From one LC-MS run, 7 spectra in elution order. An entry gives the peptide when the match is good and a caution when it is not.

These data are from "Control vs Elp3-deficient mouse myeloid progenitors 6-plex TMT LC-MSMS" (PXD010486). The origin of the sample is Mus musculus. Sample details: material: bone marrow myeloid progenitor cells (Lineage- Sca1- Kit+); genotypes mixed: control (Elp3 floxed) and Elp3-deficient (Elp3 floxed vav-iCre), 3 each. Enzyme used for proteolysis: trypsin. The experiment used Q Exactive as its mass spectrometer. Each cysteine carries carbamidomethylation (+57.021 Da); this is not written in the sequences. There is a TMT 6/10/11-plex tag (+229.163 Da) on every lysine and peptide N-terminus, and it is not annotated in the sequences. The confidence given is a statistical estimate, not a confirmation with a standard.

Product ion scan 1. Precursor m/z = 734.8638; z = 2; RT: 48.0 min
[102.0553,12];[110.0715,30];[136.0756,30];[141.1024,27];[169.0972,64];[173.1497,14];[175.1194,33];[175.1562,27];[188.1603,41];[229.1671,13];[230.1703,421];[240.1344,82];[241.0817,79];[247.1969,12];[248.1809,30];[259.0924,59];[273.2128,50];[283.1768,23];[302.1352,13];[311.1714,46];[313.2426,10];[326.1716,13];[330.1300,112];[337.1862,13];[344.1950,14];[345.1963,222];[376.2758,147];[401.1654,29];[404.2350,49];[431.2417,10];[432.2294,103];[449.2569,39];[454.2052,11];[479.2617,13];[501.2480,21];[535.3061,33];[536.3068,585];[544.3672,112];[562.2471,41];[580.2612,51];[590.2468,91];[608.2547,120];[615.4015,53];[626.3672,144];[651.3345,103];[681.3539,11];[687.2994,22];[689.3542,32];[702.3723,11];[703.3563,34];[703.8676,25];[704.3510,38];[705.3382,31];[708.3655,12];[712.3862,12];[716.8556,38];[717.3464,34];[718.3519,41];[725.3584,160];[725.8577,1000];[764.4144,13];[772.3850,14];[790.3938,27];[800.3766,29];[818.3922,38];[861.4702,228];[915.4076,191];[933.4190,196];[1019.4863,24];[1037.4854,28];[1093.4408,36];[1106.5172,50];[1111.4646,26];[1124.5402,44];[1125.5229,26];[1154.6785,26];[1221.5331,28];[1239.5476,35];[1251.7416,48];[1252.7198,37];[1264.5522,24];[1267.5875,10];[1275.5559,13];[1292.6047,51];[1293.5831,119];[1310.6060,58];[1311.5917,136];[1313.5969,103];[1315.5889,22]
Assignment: unknown
Precursor neutral mass: 1467.713 Da

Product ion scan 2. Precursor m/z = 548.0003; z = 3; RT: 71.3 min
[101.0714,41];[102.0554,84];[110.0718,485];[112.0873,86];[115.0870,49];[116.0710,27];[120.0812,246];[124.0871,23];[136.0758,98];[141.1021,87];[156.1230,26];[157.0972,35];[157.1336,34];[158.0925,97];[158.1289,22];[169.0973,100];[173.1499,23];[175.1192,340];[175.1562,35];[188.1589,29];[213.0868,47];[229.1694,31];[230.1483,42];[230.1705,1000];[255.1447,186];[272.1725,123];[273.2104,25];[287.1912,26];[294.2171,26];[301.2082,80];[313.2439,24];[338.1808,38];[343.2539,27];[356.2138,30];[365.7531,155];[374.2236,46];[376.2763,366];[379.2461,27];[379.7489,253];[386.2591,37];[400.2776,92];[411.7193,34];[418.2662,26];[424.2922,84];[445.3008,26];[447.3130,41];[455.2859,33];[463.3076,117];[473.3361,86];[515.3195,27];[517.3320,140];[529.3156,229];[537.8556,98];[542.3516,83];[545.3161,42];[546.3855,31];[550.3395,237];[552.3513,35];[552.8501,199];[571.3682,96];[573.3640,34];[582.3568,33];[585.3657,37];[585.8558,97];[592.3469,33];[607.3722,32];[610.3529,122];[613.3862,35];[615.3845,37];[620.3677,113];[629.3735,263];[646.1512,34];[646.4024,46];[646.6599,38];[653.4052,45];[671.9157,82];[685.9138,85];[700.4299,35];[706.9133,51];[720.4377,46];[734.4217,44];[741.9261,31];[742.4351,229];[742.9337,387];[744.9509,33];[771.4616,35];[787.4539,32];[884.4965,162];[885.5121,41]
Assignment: GNKPW(ox)ISLPR (prob. 0.45) or GNKP(ox)WISLPR (prob. 0.30)
Precursor neutral mass: 1640.979 Da
What each peak is for the leading candidate:
  112.0873 Imm-R-NH3
  158.0925 y1-NH3
  175.1192 y1
  230.1705 cleaved tag
  255.1447 y2-NH3
  272.1725 y2
  287.1912 b1
  379.7489 b3++
  529.3156 b5++
  585.3657 y5
  585.8558 b6++
  620.3677 b7-H2O++
  629.3735 b7++
  685.9138 b8++
  787.4539 y6
  884.4965 y7

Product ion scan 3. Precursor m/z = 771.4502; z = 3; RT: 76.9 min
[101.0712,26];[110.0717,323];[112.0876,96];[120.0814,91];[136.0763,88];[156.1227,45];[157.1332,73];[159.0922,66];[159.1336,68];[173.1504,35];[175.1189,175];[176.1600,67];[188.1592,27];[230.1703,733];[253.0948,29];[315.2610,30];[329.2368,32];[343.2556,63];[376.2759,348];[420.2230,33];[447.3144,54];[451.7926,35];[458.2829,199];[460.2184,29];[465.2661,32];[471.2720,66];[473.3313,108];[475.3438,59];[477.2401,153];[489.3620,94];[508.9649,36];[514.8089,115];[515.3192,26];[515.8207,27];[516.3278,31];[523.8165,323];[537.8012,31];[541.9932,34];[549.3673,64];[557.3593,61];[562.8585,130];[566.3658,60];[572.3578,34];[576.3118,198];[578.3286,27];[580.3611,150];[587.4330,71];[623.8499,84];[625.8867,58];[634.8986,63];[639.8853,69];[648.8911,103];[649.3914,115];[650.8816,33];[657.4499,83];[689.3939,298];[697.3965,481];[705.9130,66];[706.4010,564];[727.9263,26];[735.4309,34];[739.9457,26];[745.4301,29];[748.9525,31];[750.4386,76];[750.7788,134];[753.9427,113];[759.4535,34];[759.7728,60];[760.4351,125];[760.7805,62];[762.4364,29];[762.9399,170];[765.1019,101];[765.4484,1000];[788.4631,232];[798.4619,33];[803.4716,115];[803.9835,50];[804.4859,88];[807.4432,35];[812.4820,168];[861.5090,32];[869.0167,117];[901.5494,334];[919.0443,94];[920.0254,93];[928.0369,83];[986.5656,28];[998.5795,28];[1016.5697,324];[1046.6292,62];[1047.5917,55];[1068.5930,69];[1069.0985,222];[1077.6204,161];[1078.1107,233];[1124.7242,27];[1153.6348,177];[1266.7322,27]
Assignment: no reliable match
Precursor neutral mass: 2311.329 Da

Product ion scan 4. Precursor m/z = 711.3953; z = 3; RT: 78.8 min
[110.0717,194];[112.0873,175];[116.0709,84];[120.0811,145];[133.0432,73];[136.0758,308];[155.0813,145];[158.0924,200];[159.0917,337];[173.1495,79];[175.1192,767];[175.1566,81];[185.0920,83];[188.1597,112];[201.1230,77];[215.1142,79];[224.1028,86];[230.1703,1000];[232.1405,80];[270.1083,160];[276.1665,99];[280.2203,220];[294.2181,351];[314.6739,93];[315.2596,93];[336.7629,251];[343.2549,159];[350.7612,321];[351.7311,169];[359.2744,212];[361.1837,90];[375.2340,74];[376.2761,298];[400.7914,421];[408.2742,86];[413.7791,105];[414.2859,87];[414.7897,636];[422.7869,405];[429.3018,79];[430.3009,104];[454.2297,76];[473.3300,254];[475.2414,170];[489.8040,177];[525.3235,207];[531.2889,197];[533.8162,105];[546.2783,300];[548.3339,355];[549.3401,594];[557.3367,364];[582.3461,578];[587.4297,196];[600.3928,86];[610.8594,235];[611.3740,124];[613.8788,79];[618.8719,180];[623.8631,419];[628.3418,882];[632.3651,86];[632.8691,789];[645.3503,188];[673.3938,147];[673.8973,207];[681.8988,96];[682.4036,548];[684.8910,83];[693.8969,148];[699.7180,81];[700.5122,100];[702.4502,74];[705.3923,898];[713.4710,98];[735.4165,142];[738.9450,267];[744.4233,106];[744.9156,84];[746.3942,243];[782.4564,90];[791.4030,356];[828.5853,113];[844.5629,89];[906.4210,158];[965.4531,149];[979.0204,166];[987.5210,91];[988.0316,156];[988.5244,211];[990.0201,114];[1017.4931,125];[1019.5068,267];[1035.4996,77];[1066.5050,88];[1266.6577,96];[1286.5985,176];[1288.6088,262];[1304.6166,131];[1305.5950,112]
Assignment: KLQP(ox)GDLCTVAGWGR (prob. 0.65)
Precursor neutral mass: 2131.164 Da
What each peak is:
  112.0873 Imm-R-NH3
  133.0432 Imm-C(cam)
  158.0924 y1-NH3
  159.0917 Imm-W
  175.1192 y1
  215.1142 y2-NH3
  230.1703 cleaved tag
  232.1405 y2
  294.2181 b1++
  350.7612 b2++
  414.7897 b3++
  475.2414 y4
  546.2783 y5
  548.3339 b6-H2O++
  557.3367 b6++
  587.4297 b1
  613.8788 b7++
  645.3503 y6
  684.8910 b8-H2O++
  693.8969 b8++
  700.5122 b2
  705.3923 precursor-H2O+++
  735.4165 b9-H2O++
  744.4233 b9++
  746.3942 y7
  906.4210 y8
  1019.5068 y9
  1286.5985 y12-H2O
  1304.6166 y12

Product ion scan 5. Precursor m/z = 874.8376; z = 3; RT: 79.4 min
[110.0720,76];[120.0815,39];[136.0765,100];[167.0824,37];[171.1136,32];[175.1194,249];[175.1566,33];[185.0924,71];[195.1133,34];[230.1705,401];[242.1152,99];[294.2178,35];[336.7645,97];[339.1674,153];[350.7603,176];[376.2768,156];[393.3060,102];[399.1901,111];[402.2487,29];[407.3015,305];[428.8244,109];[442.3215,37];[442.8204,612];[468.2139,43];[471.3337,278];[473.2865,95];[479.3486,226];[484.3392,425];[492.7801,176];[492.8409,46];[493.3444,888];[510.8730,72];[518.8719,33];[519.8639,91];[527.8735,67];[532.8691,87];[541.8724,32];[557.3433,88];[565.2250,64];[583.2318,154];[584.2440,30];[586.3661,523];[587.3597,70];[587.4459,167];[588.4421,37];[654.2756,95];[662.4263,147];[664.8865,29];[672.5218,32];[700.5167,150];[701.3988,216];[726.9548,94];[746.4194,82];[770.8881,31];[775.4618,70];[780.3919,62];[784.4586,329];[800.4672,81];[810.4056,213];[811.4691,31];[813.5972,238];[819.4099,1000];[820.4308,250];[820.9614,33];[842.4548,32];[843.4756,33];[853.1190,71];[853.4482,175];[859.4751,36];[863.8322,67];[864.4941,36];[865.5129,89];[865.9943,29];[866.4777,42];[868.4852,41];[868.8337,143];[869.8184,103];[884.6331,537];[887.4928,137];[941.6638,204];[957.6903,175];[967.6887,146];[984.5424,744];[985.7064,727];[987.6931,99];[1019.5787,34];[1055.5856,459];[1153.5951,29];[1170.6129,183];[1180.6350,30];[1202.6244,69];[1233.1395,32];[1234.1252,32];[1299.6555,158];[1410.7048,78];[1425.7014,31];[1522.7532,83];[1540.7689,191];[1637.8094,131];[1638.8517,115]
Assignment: KILATPP(ox)QEDAPSVDIANIR (prob. 0.70)
Precursor neutral mass: 2621.491 Da
What each peak is:
  167.0824 internal-PS-H2O
  175.1194 y1
  185.0924 internal-PS
  230.1705 cleaved tag
  242.1152 internal-P(ox)Q
  294.2178 b1++
  339.1674 internal-PP(ox)Q
  350.7603 b2++
  399.1901 internal-PSVD
  402.2487 y3
  407.3015 b3++
  442.8204 b4++
  473.2865 y4
  484.3392 b5-H2O++
  492.7801 y9++
  493.3444 b5++
  532.8691 b6-H2O++
  541.8724 b6++
  586.3661 y5
  654.2756 internal-PP(ox)QEDA
  662.4263 b8++
  672.5218 a2
  700.5167 b2
  701.3988 y6
  726.9548 b9++
  770.8881 y14++
  775.4618 b10-H2O++
  784.4586 b10++
  800.4672 y7
  810.4056 y15-H2O++
  811.4691 b11-NH3++
  813.5972 b3
  819.4099 y15++
  868.8337 precursor-H2O+++
  884.6331 b4
  887.4928 y8
  984.5424 y9
  1055.5856 y10
  1153.5951 y11-NH3
  1170.6129 y11
  1299.6555 y12
  1410.7048 y13-NH3
  1522.7532 y14-H2O
  1540.7689 y14
  1637.8094 y15

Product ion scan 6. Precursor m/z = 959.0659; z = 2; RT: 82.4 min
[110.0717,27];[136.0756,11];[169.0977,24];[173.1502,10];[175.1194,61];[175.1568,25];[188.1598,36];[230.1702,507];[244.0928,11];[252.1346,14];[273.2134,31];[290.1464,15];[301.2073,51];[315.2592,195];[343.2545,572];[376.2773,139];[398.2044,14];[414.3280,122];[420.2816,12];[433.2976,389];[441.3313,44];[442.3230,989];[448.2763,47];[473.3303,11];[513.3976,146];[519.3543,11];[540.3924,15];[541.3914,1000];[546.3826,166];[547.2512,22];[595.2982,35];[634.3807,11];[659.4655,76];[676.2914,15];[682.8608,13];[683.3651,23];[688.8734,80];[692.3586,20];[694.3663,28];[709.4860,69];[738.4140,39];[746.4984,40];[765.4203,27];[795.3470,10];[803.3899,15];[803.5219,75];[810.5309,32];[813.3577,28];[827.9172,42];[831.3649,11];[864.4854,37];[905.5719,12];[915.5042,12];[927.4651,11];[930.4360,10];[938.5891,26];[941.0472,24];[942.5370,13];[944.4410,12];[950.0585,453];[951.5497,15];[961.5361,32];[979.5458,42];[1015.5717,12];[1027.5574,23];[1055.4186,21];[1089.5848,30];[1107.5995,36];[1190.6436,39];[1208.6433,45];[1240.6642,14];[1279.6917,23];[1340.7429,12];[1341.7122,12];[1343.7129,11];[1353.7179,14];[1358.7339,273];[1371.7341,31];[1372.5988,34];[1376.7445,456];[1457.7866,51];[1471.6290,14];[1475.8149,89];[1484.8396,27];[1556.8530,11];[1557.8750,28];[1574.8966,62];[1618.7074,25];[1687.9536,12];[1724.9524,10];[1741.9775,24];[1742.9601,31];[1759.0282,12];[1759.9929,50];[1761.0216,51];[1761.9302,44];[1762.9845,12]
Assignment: unassigned
Precursor neutral mass: 1916.117 Da

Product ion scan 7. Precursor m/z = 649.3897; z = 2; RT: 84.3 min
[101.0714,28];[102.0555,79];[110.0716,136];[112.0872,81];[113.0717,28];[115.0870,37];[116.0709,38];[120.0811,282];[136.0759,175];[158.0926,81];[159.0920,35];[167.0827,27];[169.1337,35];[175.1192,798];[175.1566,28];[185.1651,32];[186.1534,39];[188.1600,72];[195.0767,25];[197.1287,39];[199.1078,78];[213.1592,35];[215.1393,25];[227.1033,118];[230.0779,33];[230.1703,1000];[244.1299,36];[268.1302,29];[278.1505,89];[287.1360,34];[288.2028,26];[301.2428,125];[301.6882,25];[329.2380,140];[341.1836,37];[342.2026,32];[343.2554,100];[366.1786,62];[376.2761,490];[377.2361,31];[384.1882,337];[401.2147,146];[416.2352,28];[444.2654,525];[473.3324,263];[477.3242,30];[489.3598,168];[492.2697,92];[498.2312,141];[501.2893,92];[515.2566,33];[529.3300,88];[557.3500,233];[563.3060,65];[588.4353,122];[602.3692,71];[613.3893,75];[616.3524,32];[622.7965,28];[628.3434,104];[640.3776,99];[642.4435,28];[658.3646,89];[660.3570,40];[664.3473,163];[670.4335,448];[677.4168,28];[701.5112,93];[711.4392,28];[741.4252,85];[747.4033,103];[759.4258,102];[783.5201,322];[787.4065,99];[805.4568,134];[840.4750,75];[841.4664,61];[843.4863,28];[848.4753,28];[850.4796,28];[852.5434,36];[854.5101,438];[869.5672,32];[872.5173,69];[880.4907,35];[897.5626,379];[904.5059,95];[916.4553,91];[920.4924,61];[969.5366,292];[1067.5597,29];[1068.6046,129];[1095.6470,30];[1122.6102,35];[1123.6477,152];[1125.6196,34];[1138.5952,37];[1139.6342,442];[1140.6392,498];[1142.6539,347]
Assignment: VDLLLNPER (prob. 0.99)
Precursor neutral mass: 1296.765 Da
What each peak is:
  102.0555 Imm-E
  112.0872 Imm-R-NH3
  158.0926 y1-NH3
  175.1192 y1
  230.1703 cleaved tag
  287.1360 y2-NH3
  301.2428 a1
  329.2380 b1
  342.2026 internal-DLL
  384.1882 y3-NH3
  401.2147 y3
  444.2654 b2
  498.2312 y4-NH3
  515.2566 y4
  557.3500 b3
  628.3434 y5
  640.3776 precursor-H2O++
  642.4435 a4
  670.4335 b4
  741.4252 y6
  783.5201 b5
  854.5101 y7
  869.5672 a6
  897.5626 b6
  969.5366 y8
  1123.6477 b8